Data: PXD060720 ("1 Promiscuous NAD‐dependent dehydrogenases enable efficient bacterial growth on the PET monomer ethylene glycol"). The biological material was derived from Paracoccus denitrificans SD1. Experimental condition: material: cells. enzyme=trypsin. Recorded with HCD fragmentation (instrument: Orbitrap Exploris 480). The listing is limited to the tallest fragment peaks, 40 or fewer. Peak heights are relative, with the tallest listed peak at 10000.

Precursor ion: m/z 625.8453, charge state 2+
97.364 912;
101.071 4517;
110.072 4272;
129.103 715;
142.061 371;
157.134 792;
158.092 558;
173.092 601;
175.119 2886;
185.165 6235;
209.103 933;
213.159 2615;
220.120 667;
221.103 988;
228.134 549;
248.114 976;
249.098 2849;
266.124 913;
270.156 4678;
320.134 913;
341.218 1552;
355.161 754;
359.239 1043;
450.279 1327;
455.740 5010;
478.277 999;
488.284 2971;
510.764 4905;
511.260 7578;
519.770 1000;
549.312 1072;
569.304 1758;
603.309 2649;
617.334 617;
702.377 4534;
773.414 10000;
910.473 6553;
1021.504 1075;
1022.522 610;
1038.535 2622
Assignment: LVQHAVDELAR
ID confidence: near certain
Molecular formula: C54H91N17O17
Calculated mass: 1249.6779 Da
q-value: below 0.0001
Protein's organism: Paracoccus denitrificans
Order not fixed by the main ion series: L9-A10
Marked peaks: 101.071 = imm(Q); 110.072 = imm(H); 158.092 = y1-NH3+; 175.119 = y1+; 185.165 = a2+; 209.103 = int. HA; 213.159 = b2+; 228.134 = int. VQ; 266.124 = int. QH; 341.218 = b3+; 359.239 = y3+; 450.279 = a4+; 455.740 = y8++; 478.277 = b4+; 488.284 = y4+; 510.764 = y9-H2O++; 511.260 = y9-NH3++; 519.770 = y9++; 549.312 = b5+; 569.304 = y10++; 603.309 = y5+; 617.334 = precursor-NH3++; 702.377 = y6+; 773.414 = y7+; 910.473 = y8+; 1021.504 = y9-NH3+; 1038.535 = y9+